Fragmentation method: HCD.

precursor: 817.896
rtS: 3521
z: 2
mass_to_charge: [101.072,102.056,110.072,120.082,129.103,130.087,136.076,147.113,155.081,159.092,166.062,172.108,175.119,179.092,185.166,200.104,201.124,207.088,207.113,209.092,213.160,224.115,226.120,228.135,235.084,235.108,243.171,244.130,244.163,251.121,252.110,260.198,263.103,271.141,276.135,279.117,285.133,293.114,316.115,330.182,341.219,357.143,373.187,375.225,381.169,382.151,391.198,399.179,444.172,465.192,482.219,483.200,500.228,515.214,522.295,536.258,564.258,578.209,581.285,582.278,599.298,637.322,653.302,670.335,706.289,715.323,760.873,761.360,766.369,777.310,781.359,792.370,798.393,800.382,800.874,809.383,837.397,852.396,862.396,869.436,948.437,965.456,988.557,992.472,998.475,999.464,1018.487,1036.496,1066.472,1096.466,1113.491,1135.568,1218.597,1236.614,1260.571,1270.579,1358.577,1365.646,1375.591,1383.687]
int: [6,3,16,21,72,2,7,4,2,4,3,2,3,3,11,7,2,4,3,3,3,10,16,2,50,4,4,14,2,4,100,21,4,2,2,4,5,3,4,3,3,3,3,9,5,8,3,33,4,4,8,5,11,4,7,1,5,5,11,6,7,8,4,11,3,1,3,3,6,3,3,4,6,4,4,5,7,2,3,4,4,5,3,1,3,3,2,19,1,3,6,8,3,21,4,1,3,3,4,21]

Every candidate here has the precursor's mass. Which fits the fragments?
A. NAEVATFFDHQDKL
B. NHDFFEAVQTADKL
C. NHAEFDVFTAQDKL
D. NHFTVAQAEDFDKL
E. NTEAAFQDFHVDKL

Answer: D
Matched ions (b and y): 5 for A, 7 for B, 7 for C, 23 for D and 5 for E.

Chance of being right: 99%
Annotated peaks:
* 101.072 = Q immonium
* 102.056 = E immonium
* 110.072 = H immonium
* 120.082 = F immonium
* 172.108 = int(AQ-CO)
* 200.104 = int(AQ)
* 201.124 = int(TV)
* 224.115 = a2
* 235.084 = b2-NH3
* 235.108 = int(DF-CO)
* 243.171 = y2-NH3
* 244.130 = int(DK)
* 252.110 = b2
* 260.198 = y2
* 263.103 = int(DF)
* 271.141 = int(AQA)
* 285.133 = int(HF)
* 316.115 = int(AED)
* 375.225 = y3
* 381.169 = b3-H2O
* 382.151 = b3-NH3
* 391.198 = int(FDK)
* 399.179 = b3
* 444.172 = int(QAED)
* 482.219 = b4-H2O
* 483.200 = b4-NH3
* 500.228 = b4
* 522.295 = y4
* 581.285 = b5-H2O
* 599.298 = b5
* 637.322 = y5
* 653.302 = b6-NH3
* 670.335 = b6
* 760.873 = y13^2+
* 766.369 = y6
* 781.359 = b7-NH3
* 798.393 = b7
* 809.383 = p-NH3^2+
* 837.397 = y7
* 852.396 = b8-NH3
* 869.436 = b8
* 948.437 = y8-NH3
* 965.456 = y8
* 998.475 = b9
* 1018.487 = y9-H2O
* 1036.496 = y9
* 1096.466 = b10-NH3
* 1113.491 = b10
* 1135.568 = y10
* 1218.597 = y11-H2O
* 1236.614 = y11
* 1260.571 = b11
* 1358.577 = b12-NH3
* 1375.591 = b12
* 1383.687 = y12